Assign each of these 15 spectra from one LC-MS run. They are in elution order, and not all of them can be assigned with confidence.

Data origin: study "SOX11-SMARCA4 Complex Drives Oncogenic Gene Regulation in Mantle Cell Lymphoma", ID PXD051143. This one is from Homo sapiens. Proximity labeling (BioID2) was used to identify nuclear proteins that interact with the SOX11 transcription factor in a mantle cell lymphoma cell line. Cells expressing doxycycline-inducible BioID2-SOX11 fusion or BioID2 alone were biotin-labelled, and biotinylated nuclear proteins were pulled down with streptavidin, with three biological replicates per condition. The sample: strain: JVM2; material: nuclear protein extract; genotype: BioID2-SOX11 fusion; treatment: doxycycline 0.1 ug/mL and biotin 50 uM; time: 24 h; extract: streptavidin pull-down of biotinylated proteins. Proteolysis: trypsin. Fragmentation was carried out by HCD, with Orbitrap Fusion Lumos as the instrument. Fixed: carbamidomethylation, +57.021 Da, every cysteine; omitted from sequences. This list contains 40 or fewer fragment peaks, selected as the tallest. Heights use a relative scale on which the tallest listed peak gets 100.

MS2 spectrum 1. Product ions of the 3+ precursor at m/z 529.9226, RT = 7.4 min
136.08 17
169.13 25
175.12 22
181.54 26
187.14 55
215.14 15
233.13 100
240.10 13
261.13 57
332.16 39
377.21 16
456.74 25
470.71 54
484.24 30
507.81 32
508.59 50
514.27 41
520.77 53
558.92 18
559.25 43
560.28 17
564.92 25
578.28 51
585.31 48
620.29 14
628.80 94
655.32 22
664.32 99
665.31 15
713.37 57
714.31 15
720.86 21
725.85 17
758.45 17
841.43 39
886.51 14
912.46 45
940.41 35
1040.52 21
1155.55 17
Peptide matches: {"M(+15.99)LATDGAAQQAHTTR": "confident"}
Elemental formula: C63H106N22O24S | Organism: Homo sapiens | Order not fixed by the main ion series: G6-A7
Annotation: 175.12 (y1); 233.13 (a2); 261.13 (b2); 332.16 (b3); 377.21 (y3); 456.74 (y8^2+); 484.24 (b5-CH4SO); 508.59 (parent-CH4SO^3+); 514.27 (y4); 520.77 (y10^2+); 578.28 (y11^2+); 585.31 (y5); 620.29 (y12-NH3^2+); 628.80 (y12^2+); 655.32 (y13-H2O^2+); 664.32 (y13^2+); 713.37 (y6); 720.86 (y14^2+); 841.43 (y7); 912.46 (y8); 1040.52 (y10); 1155.55 (y11)

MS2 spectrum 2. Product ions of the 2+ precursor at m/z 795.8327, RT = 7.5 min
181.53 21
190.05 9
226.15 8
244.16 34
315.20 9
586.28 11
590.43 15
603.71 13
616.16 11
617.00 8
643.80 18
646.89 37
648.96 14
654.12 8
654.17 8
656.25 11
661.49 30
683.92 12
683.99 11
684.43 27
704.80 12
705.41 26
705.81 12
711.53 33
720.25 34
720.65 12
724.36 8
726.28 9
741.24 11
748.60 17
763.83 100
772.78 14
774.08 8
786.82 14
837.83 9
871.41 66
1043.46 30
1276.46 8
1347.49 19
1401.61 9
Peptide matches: {"(+42.01)-M(+15.99)DDKGDPSNEEAPK": "confident"}
Elemental formula: C63H99N17O29S | Organism: Homo sapiens | Order not fixed by the main ion series: G5-D6, P7-E11, P13-K14
Annotation: 190.05 (b1); 226.15 (y2-H2O); 244.16 (y2); 315.20 (y3); 586.28 (y11^2+); 643.80 (y12^2+); 656.25 (b6-CH4SO); 720.25 (b6); 763.83 (parent-CH4SO^2+); 786.82 (parent-H2O^2+); 871.41 (y8); 1043.46 (y10); 1276.46 (b11); 1347.49 (b12); 1401.61 (y13)

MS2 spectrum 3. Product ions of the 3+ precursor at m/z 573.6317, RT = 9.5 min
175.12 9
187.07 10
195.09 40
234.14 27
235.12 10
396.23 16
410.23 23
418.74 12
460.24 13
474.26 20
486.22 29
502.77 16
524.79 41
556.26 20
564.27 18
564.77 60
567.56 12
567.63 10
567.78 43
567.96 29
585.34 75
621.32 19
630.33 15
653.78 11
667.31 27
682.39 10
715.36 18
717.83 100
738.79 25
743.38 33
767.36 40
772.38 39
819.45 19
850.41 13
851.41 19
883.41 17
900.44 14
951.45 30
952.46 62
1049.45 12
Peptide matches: {"RVSLEPHQGPGTPESK": "fairly confident"}
Elemental formula: C73H119N23O25 | Organism: Homo sapiens | Order not fixed by the main ion series: R1-E5, P10-T12, P13-E14, S15-K16
Annotation: 234.14 (y2); 235.12 (internal-PH); 410.23 (b7^2+); 460.24 (y4); 474.26 (b8^2+); 502.77 (b9^2+); 567.63 (parent-H2O^3+); 567.78 (y11^2+); 567.96 (parent-NH3^3+); 585.34 (b5); 621.32 (b12-H2O^2+); 630.33 (b12^2+); 682.39 (b6); 715.36 (y7); 743.38 (b14^2+); 772.38 (y8); 819.45 (b7); 883.41 (y9-NH3); 900.44 (y9)

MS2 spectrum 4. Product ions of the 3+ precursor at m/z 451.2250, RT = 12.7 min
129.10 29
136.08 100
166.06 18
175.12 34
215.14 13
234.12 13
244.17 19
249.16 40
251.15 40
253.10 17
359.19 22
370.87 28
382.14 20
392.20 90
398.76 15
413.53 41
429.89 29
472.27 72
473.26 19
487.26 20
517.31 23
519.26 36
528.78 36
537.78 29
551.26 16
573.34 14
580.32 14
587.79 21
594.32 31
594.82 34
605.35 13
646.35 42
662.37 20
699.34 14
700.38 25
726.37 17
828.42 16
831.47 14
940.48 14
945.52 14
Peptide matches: {"LHDM(+15.99)LGPHM(+15.99)LR": "fairly confident"}
Elemental formula: C57H94N18O16S2 | Organism: Homo sapiens | Order not fixed by the main ion series: D3-L5, G6-L10
Annotation: 175.12 (y1); 251.15 (b2); 413.53 (y10^3+); 429.89 (parent-CH4SO^3+); 519.26 (y9-CH4SO^2+); 551.26 (y9^2+); 605.35 (y5-CH4SO); 662.37 (y6-CH4SO); 726.37 (y6)
Probably mixed in: YLENGKETLQR (3+, m/z 450.90): 517.31 (y4); 646.35 (y5); 831.47 (y7); 945.52 (y8)

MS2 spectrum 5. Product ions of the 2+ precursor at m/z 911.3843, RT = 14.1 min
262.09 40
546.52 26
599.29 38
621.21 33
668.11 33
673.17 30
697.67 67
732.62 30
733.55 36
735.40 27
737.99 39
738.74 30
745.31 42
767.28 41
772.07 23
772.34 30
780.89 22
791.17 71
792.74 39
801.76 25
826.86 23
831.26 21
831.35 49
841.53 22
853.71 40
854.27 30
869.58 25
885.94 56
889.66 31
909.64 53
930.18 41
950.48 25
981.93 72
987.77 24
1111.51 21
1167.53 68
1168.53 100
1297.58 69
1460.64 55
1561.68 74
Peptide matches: {"TCTYEGCSETTSQVAK": "tentative"}
Annotation: 262.09 (b2); 772.34 (y14-NH3^2+); 854.27 (b7-H2O); 950.48 (y9); 1167.53 (y11)

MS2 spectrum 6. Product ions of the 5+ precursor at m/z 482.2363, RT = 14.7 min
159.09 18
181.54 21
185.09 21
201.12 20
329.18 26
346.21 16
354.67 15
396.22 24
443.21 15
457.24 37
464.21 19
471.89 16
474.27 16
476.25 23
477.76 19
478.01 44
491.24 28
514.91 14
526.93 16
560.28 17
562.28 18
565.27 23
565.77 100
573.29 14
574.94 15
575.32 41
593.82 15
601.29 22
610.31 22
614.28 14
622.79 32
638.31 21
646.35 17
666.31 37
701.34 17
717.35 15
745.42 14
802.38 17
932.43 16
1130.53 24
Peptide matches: {"SGPSAHAHLYSQHPSFQTQQAK": "tentative"}
Annotation: 201.12 (y2-NH3); 329.18 (y3-NH3); 346.21 (y3); 457.24 (y4-NH3); 474.27 (y4); 575.32 (y5)

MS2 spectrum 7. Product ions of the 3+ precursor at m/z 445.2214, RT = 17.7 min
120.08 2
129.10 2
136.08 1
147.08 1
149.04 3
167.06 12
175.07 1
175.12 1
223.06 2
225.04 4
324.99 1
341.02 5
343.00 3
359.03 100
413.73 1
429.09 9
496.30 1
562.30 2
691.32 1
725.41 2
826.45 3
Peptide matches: {"SSDAFTTQHALR": "fairly confident"}
Elemental formula: C56H88N18O20 | Organism: Homo sapiens | Order not fixed by the main ion series: D3-F5, T7-Q8, H9-L11
Annotation: 120.08 (Imm-F); 147.08 (a2); 175.07 (b2); 175.12 (y1); 413.73 (y7^2+); 496.30 (y4); 725.41 (y6); 826.45 (y7)

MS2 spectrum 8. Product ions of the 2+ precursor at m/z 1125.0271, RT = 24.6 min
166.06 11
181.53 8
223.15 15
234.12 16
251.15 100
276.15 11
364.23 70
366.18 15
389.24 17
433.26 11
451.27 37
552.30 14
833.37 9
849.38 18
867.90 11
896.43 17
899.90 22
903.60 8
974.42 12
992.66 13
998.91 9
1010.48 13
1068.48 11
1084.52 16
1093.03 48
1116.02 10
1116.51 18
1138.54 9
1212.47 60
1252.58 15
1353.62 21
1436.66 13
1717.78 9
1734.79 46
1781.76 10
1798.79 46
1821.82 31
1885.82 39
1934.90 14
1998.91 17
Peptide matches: {"LHISPSNM(+15.99)TNQNTNEYLEK": "confident"}
Elemental formula: C94H149N27O35S | Organism: Homo sapiens | Order not fixed by the main ion series: P5-M8, T13-E15, E18-K19
Annotation: 223.15 (a2); 251.15 (b2); 276.15 (y2); 364.23 (b3); 389.24 (y3); 433.26 (b4-H2O); 451.27 (b4); 552.30 (y4); 849.38 (b15^2+); 867.90 (y15-CH4SO^2+); 896.43 (b8); 899.90 (y15^2+); 1010.48 (y8); 1068.48 (y18^2+); 1093.03 (parent-CH4SO^2+); 1116.02 (parent-H2O^2+); 1116.51 (parent-NH3^2+); 1138.54 (y9); 1252.58 (y10); 1353.62 (b12); 1436.66 (b13-H2O); 1734.79 (y15-CH4SO); 1781.76 (y15-NH3); 1798.79 (y15); 1821.82 (y16-CH4SO); 1885.82 (y16); 1934.90 (y17-CH4SO); 1998.91 (y17)

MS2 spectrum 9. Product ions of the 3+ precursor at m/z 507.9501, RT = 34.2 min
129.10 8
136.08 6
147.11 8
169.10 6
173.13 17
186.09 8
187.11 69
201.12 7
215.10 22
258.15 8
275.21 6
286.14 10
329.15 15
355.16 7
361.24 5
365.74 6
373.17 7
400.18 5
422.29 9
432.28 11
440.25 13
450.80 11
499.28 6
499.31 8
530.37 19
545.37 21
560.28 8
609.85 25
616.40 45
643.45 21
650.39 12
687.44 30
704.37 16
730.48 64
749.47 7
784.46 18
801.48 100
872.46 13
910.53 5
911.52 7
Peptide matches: {"DKPVPLPAPEMTVK": "fairly confident"}
Elemental formula: C69H116N16O20S | Organism: Homo sapiens | Order not fixed by the main ion series: D1-V4, P5-L6, P7-A8, P9-V13
Annotation: 129.10 (y1-H2O); 147.11 (y1); 440.25 (b4); 650.39 (b6); 704.37 (y6); 872.46 (y8)

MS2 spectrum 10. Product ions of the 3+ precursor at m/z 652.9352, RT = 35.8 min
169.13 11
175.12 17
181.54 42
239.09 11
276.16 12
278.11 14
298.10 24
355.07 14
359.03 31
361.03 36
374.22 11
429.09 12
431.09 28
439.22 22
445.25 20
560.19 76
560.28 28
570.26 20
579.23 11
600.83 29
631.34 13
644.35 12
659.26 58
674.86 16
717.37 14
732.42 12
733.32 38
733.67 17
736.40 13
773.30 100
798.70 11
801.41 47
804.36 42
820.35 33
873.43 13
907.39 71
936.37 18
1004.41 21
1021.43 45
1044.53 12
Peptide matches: {"HCFDVNYNSSYMYEK": "confident"}
Elemental formula: C86H117N21O28S2 | Organism: Homo sapiens | Order not fixed by the main ion series: H1-C2, F3-D4, E14-K15
Annotation: 276.16 (y2); 278.11 (internal-NY); 298.10 (b2); 439.22 (y3); 560.19 (b4); 570.26 (y4); 659.26 (b5); 733.32 (y5); 773.30 (b6); 820.35 (y6); 907.39 (y7); 936.37 (b7); 1021.43 (y8)

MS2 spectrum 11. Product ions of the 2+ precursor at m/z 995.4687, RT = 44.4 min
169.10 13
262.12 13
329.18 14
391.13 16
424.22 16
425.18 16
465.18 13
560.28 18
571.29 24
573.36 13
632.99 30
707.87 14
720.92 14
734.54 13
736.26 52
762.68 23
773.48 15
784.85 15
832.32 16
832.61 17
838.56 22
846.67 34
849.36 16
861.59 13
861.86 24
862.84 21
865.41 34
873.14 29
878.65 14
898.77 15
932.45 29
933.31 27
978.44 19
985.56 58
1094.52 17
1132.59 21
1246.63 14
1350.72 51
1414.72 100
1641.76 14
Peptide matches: {"GQM(+15.99)DQPANM(+15.99)PDSILLEAK": "fairly confident"}
Elemental formula: C82H136N22O31S2 | Organism: Homo sapiens | Order not fixed by the main ion series: G1-Q5, P6-A7, P10-D11, S12-I13, L14-K18
Annotation: 329.18 (y3-H2O); 391.13 (internal-QM(+15.99)D); 573.36 (y5); 707.87 (y13^2+); 773.48 (y7); 985.56 (y9); 1132.59 (y10); 1246.63 (y11); 1350.72 (y13-CH4SO); 1414.72 (y13)

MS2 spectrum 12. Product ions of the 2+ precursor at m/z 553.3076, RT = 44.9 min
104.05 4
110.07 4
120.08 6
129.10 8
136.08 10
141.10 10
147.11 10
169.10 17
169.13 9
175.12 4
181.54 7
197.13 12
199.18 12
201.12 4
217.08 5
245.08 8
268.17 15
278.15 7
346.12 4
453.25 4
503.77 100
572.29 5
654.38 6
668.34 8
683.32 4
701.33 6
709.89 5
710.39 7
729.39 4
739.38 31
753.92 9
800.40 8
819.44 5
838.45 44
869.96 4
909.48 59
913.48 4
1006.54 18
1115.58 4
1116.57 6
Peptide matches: {"VPAVANYIMK": "confident"}
Elemental formula: C51H84N12O13S | Organism: Homo sapiens | Order not fixed by the main ion series: N6-I8
Annotation: 104.05 (Imm-M); 129.10 (y1-H2O); 136.08 (Imm-Y); 141.10 (internal-PA-CO); 147.11 (y1); 169.10 (internal-PA); 169.13 (a2); 197.13 (b2); 268.17 (b3); 278.15 (y2); 453.25 (internal-PAVAN); 503.77 (y9^2+); 668.34 (y5); 739.38 (y6); 838.45 (y7); 909.48 (y8); 1006.54 (y9)

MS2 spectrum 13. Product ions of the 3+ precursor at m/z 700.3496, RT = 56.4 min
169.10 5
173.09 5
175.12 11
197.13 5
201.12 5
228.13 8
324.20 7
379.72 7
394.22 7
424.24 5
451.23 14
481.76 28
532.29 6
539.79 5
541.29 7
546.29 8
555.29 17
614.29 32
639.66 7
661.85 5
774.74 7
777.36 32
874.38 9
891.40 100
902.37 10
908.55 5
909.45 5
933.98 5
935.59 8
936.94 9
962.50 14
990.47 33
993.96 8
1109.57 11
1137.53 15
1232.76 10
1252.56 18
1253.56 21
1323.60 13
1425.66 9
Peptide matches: {"HKQPALTADFVNYYFER": "confident"}
Elemental formula: C98H139N25O27 | Organism: Homo sapiens | Order not fixed by the main ion series: H1-Q3, P4-T7, F15-E16
Annotation: 169.10 (internal-PA); 173.09 (internal-TA); 175.12 (y1); 379.72 (b7-H2O^2+); 394.22 (b3); 424.24 (b8^2+); 451.23 (y3); 481.76 (b9^2+); 546.29 (b10-H2O^2+); 555.29 (b10^2+); 614.29 (y4); 661.85 (b12^2+); 777.36 (y5); 874.38 (y6-NH3); 891.40 (y6); 962.50 (b9); 990.47 (y7); 1109.57 (b10); 1137.53 (y8); 1252.56 (y9); 1253.56 (y9 M+1); 1323.60 (y10)

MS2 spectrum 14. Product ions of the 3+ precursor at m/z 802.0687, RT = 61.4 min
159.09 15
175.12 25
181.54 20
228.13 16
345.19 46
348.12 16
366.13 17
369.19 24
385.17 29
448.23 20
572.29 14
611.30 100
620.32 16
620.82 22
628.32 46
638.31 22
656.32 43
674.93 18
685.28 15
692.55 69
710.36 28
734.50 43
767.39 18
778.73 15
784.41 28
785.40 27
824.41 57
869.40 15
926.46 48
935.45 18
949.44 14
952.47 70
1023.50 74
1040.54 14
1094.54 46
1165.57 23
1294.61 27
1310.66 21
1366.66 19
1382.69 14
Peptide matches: {"LKPDDSGVNIAEAAAQNVYCLR": "confident"}
Elemental formula: C102H166N30O35S | Organism: Homo sapiens | Order not fixed by the main ion series: L1-S6, G7-N9, I10-A11, C20-L21
Annotation: 175.12 (y1); 228.13 (internal-NI); 448.23 (y3); 611.30 (y4); 620.32 (b12^2+); 620.82 (b12^2+ M+1); 628.32 (a6); 638.31 (b6-H2O); 656.32 (b6); 710.36 (y5); 824.41 (y6); 926.46 (b9); 935.45 (y7-NH3); 952.47 (y7); 1023.50 (y8); 1094.54 (y9); 1165.57 (y10); 1294.61 (y11); 1310.66 (b13)

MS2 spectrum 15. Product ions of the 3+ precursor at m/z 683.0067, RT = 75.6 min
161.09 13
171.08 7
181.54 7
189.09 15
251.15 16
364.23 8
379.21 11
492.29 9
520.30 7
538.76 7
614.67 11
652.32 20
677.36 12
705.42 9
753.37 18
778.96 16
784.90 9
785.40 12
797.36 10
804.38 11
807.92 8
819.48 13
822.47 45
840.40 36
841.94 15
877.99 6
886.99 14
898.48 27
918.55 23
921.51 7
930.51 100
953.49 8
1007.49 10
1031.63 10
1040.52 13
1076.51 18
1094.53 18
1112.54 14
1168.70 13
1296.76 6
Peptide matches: {"SGVDGPHFPLSLSTCLFGR": "fairly confident"}
Elemental formula: C91H139N25O27S | Organism: Homo sapiens | Order not fixed by the main ion series: S1-F8, P9-L10, F17-R19
Annotation: 379.21 (y3); 492.29 (y4); 538.76 (b11-H2O^2+); 652.32 (y5); 753.37 (y6); 797.36 (b8); 840.40 (y7); 953.49 (y8); 1007.49 (b10); 1040.52 (y9); 1076.51 (b11-H2O); 1094.53 (b11)
Probably mixed in: STSESFIQHIVSLVHHVK (3+, m/z 683.37): 189.09 (b2); 520.30 (y4); 819.48 (y7); 918.55 (y8); 1031.63 (y9); 1168.70 (y10); 1296.76 (y11)